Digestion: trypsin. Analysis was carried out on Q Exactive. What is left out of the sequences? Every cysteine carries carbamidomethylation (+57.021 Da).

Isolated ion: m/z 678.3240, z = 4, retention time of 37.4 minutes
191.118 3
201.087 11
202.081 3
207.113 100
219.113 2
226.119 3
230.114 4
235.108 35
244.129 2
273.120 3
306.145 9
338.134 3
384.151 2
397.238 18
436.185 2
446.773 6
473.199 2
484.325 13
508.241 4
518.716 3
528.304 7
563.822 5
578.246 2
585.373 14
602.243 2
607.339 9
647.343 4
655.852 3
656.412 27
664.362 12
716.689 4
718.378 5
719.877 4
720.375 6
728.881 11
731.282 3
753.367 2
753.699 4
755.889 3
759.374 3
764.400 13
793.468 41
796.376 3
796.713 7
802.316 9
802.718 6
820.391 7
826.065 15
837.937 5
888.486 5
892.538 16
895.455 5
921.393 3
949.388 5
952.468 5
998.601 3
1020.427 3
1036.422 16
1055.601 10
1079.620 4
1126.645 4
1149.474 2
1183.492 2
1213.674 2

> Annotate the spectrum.
191.118 [int. FA-CO]; 201.087 [int. AE]; 202.081 [int. NS]; 207.113 [a2]; 219.113 [int. FA]; 235.108 [b2]; 244.129 [int. DK]; 273.120 [int. NSA]; 306.145 [b3]; 397.238 [y7(2+)]; 436.185 [int. NSAY]; 446.773 [y8(2+)]; 473.199 [int. DKND]; 484.325 [y4]; 518.716 [b9(2+)]; 528.304 [y9(2+)]; 563.822 [y10(2+)]; 585.373 [y5]; 607.339 [y11(2+)]; 655.852 [y12-NH3(2+)]; 656.412 [y6]; 664.362 [y12(2+)]; 719.877 [y13-H2O(2+)]; 720.375 [y13-NH3(2+)]; 728.881 [y13(2+)]; 755.889 [y14-NH3(2+)]; 759.374 [y20(3+)]; 764.400 [y14(2+)]; 793.468 [y7]; 826.065 [y22(3+)]; 837.937 [y15(2+)]; 892.538 [y8]; 895.455 [y16(2+)]; 921.393 [b8]; 952.468 [y17(2+)]; 1036.422 [b9]; 1055.601 [y9]; 1126.645 [y10]; 1183.492 [b10]; 1213.674 [y11]

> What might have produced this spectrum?
#1 SFAEEDKNDFAENSAYVHATPVIR (99%)

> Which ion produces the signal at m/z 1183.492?
The peak at m/z 1183.492 is b10: the first 10 residues (SFAEEDKNDF), charge 1+.

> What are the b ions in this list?
b2, b3, b8, b9 and b10.